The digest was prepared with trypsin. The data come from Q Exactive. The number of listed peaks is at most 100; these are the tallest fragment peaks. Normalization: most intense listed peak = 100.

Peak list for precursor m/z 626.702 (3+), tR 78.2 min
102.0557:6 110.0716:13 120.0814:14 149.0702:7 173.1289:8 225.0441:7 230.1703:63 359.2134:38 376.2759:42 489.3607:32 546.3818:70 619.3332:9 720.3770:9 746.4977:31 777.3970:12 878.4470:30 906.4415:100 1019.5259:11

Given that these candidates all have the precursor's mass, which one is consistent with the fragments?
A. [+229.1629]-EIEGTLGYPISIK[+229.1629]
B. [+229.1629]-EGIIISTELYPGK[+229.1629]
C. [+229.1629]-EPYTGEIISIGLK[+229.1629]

The answer is C, [+229.1629]-EPYTGEIISIGLK[+229.1629].

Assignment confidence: very strong, 99%
Interpreted peaks:
y1: 376.2759
y2: 489.3607
y3: 546.3818
y5: 746.4977
b1: 359.2134
b3: 619.3332
b4: 720.3770
b5: 777.3970
b6: 906.4415
b7: 1019.5259
a6: 878.4470
immonium E: 102.0557
tag ion: 230.1703